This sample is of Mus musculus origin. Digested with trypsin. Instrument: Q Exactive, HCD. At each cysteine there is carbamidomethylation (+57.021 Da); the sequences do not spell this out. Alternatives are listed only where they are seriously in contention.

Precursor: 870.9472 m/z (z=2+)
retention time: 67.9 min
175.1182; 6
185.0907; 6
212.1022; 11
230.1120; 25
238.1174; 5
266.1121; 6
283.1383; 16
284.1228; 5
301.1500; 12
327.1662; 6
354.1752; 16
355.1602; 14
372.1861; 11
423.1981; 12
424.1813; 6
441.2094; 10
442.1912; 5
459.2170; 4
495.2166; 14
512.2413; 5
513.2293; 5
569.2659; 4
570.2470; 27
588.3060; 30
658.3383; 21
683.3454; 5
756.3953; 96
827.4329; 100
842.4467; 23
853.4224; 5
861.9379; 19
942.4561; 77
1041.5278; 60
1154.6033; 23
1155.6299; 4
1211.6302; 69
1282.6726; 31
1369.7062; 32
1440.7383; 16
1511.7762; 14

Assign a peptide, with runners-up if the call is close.
1) QTAASAGLVDAPAPSAASR (0.99)

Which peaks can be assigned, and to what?
y_1: 175.1182
internal PS: 185.0907
b_2-H2O: 212.1022
b_2: 230.1120
b_3-H2O: 283.1383
b_3-NH3: 284.1228
b_3: 301.1500
internal APSA: 327.1662
b_4-H2O: 354.1752
b_4-NH3: 355.1602
b_4: 372.1861
b_5-H2O: 441.2094
b_5-NH3: 442.1912
b_5: 459.2170
b_6-H2O: 512.2413
b_6-NH3: 513.2293
b_7-H2O: 569.2659
b_7-NH3: 570.2470
y_6: 588.3060
y_8: 756.3953
y_9: 827.4329
parent-H2O++: 861.9379
y_10: 942.4561
y_11: 1041.5278
y_12: 1154.6033
y_13: 1211.6302
y_14: 1282.6726
y_15: 1369.7062
y_16: 1440.7383
y_17: 1511.7762

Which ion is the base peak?
m/z 827.4329 = y_9; the last 9 residues (APAPSAASR), charge 1+.

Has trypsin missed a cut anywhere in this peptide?
Count: 0.

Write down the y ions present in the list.
y1, y6, y8, y9, y10, y11, y12, y13, y14, y15, y16 and y17.